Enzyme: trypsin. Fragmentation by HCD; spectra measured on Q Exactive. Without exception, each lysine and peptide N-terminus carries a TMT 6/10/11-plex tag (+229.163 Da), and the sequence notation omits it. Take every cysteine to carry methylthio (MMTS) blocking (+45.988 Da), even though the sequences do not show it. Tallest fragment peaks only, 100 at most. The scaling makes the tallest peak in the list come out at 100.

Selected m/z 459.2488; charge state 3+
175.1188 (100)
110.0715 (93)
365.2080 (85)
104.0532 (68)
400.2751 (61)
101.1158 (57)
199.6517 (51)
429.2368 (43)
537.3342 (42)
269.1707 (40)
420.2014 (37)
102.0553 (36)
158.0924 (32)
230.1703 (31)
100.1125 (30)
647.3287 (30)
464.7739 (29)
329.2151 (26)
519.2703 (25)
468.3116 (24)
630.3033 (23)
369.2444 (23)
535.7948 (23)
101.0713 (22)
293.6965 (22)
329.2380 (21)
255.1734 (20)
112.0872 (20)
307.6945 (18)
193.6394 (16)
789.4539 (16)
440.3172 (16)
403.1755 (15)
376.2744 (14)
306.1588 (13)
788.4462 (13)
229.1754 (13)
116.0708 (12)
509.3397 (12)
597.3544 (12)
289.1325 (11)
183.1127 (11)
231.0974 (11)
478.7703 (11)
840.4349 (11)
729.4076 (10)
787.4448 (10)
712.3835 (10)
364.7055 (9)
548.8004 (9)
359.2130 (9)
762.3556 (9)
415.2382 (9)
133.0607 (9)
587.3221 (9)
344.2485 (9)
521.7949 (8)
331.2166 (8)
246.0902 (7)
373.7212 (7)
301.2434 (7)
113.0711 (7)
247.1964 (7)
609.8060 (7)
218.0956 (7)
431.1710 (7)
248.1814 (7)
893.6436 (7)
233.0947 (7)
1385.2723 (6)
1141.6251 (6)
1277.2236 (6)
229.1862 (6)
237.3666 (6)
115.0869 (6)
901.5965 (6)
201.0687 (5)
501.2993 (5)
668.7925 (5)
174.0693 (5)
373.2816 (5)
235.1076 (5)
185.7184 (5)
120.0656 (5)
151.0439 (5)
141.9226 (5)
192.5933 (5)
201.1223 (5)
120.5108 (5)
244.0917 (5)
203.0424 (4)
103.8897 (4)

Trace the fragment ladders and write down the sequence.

The precursor has m/z 459.2488 and charge 3+, which gives a neutral mass of 1374.725 Da.

y series from the C-terminal end, starting value H2O + H+ (19.018):
y1 175.1188: +156.1010 = R
y2 306.1588: +131.0400 = M
y3 420.2014: +114.0426 = N
y4 519.2703: +99.0689 = V
y5 647.3287: +128.0584 = Q
y6 762.3556: +115.0269 = D
MH+ exceeds the last y ion by 613.38, corresponding to a stretch of undetermined residues

Sequence with mass gaps: <gap 613.38>DQVNMR.

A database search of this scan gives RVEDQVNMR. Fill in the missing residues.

[+229.1629]-RVE accounts for the 613.38 gap (calc. 613.375).
Peptide mass: 1374.724 Da (calculated).

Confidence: 99%
Fragment ions:
175.1188  y1
365.2080  b4(2+)
104.0532  immonium M
429.2368  b5(2+)
420.2014  y3
102.0553  immonium E
158.0924  y1-NH3
230.1703  whole tag
647.3287  y5
519.2703  y4
468.3116  b2-NH3
630.3033  y5-NH3
535.7948  b7(2+)
101.0713  immonium Q
112.0872  immonium R-NH3
307.6945  b3(2+)
193.6394  b1(2+)
403.1755  y3-NH3
306.1588  y2
597.3544  b3-NH3
289.1325  y2-NH3
478.7703  b6(2+)
840.4349  b5-NH3
729.4076  b4
712.3835  b4-NH3
762.3556  y6